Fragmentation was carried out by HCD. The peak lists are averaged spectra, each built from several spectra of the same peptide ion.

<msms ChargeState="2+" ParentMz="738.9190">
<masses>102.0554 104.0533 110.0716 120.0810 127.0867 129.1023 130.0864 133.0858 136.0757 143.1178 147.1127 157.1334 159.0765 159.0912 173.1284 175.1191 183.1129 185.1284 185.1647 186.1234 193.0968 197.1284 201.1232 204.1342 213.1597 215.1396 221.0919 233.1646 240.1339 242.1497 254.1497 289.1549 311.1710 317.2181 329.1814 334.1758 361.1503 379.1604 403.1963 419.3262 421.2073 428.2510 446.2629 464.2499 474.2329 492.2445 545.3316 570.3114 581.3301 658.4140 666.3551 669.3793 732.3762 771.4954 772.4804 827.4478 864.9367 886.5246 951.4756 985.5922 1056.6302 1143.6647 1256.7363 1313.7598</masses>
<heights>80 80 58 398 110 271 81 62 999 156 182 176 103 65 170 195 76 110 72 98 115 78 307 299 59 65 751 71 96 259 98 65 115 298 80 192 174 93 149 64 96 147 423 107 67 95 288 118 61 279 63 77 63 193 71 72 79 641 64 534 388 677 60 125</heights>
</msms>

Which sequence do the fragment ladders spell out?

Precursor record: m/z 738.9190 | charge 2+ | neutral mass 1475.823 Da.

y series (read from the C-terminus; start 19.018, water plus a proton):
y1 147.1127: +128.0949 = K
y2 204.1342: +57.0215 = G
y3 317.2181: +113.0839 = L/I
y4 446.2629: +129.0448 = E
y5 545.3316: +99.0687 = V
y6 658.4140: +113.0824 = L/I
y7 771.4954: +113.0814 = L/I
y8 886.5246: +115.0292 = D
y9 985.5922: +99.0676 = V
y10 1056.6302: +71.0380 = A
y11 1143.6647: +87.0345 = S
y12 1256.7363: +113.0716 = L/I
y13 1313.7598: +57.0235 = G
Mass difference, last y ion to MH+: 163.07 = Y

From a start of one proton (1.007), the b ions read from the N-terminal end:
b2 221.0919: +220.0846 = possibly G + Y
b3 334.1758: +113.0839 = L/I
b4 421.2073: +87.0315 = S
b5 492.2445: +71.0372 = A

The peptide in the match is YGLSAVDILVELGK, at 1475.824 Da by calculation. Telling L from I takes more than these masses.

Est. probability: 99%
Peaks accounted for: 102.0554 (immonium E), 129.1023 (y1-H2O+), 130.0864 (y1-NH3+), 136.0757 (immonium Y), 147.1127 (y1+), 159.0765 (internal-SA), 173.1284 (internal-LS-CO), 183.1129 (internal-LS-H2O), 185.1647 (internal-LV-CO), 186.1234 (y2-H2O+), 193.0968 (a2+), 201.1232 (internal-LS), 204.1342 (y2+), 213.1597 (internal-LV), 221.0919 (b2+), 317.2181 (y3+), 329.1814 (internal-GLSA), 334.1758 (b3+), 403.1963 (b4-H2O+), 421.2073 (b4+), 428.2510 (y4-H2O+), 446.2629 (y4+), 464.2499 (a5+), 474.2329 (b5-H2O+), 492.2445 (b5+), 545.3316 (y5+), 658.4140 (y6+), 771.4954 (y7+), 886.5246 (y8+), 985.5922 (y9+), 1056.6302 (y10+), 1143.6647 (y11+), 1256.7363 (y12+), 1313.7598 (y13+)